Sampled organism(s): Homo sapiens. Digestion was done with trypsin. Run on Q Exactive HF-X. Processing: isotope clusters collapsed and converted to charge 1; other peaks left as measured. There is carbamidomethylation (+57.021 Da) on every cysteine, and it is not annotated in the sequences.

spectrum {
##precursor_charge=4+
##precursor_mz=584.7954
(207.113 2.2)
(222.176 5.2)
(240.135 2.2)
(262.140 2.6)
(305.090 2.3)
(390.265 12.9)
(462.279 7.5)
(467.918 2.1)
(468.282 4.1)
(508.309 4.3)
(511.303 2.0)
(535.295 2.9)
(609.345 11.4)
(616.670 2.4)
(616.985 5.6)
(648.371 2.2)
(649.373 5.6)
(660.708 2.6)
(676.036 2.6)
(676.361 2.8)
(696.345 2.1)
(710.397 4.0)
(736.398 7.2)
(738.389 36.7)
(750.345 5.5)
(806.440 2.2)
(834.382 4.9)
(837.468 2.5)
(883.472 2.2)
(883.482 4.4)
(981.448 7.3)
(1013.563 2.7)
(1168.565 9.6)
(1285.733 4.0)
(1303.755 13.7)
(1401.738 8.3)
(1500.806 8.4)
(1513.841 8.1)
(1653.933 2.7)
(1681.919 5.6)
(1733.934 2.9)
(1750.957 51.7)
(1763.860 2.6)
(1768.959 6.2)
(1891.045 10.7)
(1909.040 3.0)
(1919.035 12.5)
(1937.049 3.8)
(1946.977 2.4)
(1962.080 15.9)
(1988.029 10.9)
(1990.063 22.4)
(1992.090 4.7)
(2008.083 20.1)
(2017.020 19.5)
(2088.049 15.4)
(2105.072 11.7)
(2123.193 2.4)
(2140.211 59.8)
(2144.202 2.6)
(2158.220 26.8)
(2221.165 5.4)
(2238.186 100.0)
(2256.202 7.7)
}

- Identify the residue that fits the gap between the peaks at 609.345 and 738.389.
  A difference of 129.044 is observed; it matches glutamate (E), residue mass 129.043.

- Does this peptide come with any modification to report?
  The answer is yes: a heavy SILAC label on R1, a heavy SILAC label on R10, phosphorylation on S12, a heavy SILAC label on R13, phosphorylation on S16 and a SILAC label on K20.

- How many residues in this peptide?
  Its length is 20 residues.

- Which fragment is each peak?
  222.176 is y(2) +AK(+4.03); 390.265 is y(4) +PA; 462.279 is b(4); 609.345 is b(5) +F; 738.389 is b(6) +E; 837.468 is b(7) +V; 1401.738 is y(13)-H3PO4; 1500.806 is y(14)-H3PO4; 676.361 is b(12)-H3PO4++; 1513.841 is b(13)-H3PO4; 1681.919 is b(15)-H3PO4; 2017.020 is b(18)-H3PO4; 2088.049 is b(19)-H3PO4; 710.397 is a(6); 240.135 is int(PAA)

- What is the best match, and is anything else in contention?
  #1 R(+6.02)DLAFEVPER(+6.02)GS(+79.97)R(+6.02)PAS(+79.97)PAAK(+4.03) (0.99)

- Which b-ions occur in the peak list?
  b4, b5, b6 and b7.

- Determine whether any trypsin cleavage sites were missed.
  No missed cleavages.

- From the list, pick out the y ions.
  y2 and y4.

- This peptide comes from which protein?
  KAT8 regulatory NSL complex subunit 3 (KANSL3, Q9P2N6), residues 500 to 519.